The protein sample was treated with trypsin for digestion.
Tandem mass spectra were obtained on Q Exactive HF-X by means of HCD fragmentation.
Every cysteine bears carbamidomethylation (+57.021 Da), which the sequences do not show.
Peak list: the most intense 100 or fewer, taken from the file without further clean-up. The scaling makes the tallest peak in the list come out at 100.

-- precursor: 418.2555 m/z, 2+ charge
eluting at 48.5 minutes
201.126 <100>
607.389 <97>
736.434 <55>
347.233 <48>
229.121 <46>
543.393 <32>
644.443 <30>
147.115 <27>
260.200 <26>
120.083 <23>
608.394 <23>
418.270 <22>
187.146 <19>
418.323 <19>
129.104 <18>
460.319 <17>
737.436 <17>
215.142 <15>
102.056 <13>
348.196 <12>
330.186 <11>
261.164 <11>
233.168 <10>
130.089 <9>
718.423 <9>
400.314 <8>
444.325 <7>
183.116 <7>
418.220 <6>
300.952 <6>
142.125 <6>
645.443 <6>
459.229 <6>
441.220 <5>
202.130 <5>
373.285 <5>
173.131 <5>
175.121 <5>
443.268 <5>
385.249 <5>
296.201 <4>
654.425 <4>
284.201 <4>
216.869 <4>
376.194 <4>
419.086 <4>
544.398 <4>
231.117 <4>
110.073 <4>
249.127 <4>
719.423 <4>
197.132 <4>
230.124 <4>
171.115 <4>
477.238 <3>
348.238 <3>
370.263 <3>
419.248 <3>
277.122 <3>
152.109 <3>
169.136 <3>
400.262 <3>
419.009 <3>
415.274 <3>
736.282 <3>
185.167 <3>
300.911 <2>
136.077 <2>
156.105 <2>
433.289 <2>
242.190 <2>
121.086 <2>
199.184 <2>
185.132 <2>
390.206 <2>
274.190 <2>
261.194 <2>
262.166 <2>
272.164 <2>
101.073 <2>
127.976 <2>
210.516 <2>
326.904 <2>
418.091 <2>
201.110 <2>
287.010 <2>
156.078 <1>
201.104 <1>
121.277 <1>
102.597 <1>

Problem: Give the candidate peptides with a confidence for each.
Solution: VEFISLK
Confidence in the match: 99%

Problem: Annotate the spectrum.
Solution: y1 (147.115); y2 (260.200); y3 (347.233); y4 (460.319); y5 (607.389); y6 (736.434); b2 (229.121); b3 (376.194); y1-H2O (129.104); y1-NH3 (130.089); y2-H2O (242.190); y6-H2O (718.423); a2 (201.126); a3 (348.196); int(FI-CO) (233.168); int(EF-CO) (249.127); int(FI) (261.164); int(EF) (277.122); int(EFI) (390.206); int(EFIS) (477.238); immonium E (102.056); immonium F (120.083); immonium F isotope (121.086); a2 isotope (202.130); b2 isotope (230.124); int(FI) isotope (262.166); y3 isotope (348.238); y5 isotope (608.394); y6-H2O isotope (719.423); y6 isotope (737.436)

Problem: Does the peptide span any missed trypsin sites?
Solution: No missed cleavages.

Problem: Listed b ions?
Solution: b2 and b3.

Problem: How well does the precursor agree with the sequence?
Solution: The theoretical value, m/z 418.2498, yields a relative error of +13.6 ppm.